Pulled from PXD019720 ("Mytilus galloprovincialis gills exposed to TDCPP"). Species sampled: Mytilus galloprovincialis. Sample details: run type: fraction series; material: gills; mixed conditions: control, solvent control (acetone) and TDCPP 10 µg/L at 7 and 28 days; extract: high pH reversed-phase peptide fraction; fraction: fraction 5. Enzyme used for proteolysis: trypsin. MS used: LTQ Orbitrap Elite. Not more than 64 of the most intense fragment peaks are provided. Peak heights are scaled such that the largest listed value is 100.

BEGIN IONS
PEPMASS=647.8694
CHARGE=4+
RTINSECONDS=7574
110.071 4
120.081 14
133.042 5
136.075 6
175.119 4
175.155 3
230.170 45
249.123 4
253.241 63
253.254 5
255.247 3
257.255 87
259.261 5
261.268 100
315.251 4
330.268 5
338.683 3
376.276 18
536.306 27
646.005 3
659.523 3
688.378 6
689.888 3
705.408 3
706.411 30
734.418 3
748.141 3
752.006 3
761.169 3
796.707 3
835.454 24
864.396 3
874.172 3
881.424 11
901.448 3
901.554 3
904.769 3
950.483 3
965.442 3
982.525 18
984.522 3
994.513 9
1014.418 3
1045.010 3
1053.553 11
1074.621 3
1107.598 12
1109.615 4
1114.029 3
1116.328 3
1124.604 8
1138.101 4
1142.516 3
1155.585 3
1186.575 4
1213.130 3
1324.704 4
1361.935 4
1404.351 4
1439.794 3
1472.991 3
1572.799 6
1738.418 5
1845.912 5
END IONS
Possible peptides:
* (tmt)-K(tmt)FEEDK(tmt)AAFEGLC(cam)K(tmt) | 99%
Formula: C106[13C]16H194N22[15N]4O32S
Monoisotopic mass: 2587.4491 Da
Precursor error: -0.2 ppm
Intensity explained: 33%
Backbone bonds with an ion: 8 of 13
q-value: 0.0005
Ions assigned:
imm(F) 120.081
imm(C(cam)) 133.042
intact tag 230.170
y1 376.276
y2 536.306
y4 706.411
y5 835.454
y6 982.525
y7 1053.553
b5 1107.598
y8 1124.604